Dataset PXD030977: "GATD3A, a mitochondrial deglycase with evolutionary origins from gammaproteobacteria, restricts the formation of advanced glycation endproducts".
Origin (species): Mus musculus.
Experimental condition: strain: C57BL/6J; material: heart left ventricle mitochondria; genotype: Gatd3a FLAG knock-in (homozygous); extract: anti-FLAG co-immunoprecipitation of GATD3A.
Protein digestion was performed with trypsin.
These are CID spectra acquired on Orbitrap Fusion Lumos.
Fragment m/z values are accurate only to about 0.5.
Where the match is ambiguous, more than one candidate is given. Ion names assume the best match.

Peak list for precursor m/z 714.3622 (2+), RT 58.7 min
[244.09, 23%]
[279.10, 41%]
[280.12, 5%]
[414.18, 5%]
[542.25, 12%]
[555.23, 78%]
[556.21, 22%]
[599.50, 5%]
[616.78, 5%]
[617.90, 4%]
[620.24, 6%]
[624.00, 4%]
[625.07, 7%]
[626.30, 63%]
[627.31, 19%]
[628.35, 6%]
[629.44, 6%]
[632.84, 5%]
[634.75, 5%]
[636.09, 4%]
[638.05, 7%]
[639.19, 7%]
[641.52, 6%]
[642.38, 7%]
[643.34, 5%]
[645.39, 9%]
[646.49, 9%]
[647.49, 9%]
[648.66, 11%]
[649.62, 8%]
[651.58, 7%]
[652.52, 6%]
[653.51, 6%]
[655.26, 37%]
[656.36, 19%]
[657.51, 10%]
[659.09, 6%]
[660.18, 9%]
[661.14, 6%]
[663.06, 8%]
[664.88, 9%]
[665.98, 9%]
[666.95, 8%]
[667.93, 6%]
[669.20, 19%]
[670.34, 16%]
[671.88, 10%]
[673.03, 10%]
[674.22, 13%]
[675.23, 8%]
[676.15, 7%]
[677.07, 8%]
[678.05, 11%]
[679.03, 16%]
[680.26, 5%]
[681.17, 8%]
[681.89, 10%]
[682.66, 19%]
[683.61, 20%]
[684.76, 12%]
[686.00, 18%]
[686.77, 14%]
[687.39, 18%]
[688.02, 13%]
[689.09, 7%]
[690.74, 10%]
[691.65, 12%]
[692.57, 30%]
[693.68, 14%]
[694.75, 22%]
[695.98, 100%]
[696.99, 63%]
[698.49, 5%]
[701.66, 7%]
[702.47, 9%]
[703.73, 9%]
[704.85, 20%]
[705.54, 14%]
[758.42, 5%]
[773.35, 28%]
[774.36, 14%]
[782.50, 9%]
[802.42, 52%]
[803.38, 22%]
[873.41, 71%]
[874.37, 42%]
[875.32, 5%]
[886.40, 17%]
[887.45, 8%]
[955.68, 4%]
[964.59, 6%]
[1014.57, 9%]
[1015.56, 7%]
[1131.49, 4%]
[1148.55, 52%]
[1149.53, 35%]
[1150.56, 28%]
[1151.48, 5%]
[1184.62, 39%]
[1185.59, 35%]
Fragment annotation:
y2: 244.09
b5: 414.18
b6: 542.25
y5: 555.23
y5 M+1: 556.21
y6: 626.30
y6 M+1: 627.31
b7: 655.26
b7 M+1: 656.36
parent-18^2: 705.54
y7: 773.35
y7 M+1: 774.36
b8: 802.42
b8 M+1: 803.38
b9: 873.41
b9 M+1: 874.37
y8: 886.40
y8 M+1: 887.45
y9: 1014.57
y9 M+1: 1015.56
b12: 1184.62
b12 M+1: 1185.59
Peptide: GGAEVQIFAPDVPQ
Reliability: 75%
Also possible: none found